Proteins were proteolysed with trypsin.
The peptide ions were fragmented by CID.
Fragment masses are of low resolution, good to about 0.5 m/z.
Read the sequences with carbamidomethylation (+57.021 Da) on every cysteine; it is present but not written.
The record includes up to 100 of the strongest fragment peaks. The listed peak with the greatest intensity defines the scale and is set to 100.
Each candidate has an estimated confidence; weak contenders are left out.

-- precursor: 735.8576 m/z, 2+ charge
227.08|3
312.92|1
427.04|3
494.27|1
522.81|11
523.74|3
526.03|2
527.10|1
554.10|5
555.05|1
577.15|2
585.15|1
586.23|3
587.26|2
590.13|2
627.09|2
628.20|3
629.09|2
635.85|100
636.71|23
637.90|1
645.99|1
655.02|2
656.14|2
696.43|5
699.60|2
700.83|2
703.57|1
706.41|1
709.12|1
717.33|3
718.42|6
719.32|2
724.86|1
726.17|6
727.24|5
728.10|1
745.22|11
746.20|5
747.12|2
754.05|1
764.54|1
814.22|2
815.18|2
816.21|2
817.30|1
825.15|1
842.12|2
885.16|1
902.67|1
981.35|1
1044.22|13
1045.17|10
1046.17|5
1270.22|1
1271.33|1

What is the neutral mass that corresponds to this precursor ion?
1469.701 Da, where the mass equals 2 times (m/z − 1.00728).

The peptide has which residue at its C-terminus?
R, that is, arginine.

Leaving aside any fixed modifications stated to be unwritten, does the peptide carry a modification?
None to report.

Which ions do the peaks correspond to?
y5: 577.15
y7: 745.22
y10: 1044.22
y10++: 522.81
y12++: 635.85
b4: 427.04
b7: 726.17
y7 M+1: 746.20
y10 M+1: 1045.17

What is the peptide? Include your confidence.
AEPEPMAPAPTFGR [99%]

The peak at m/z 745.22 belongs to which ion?
What appears at m/z 745.22 is y7, namely the last 7 residues (PAPTFGR), charge 1+.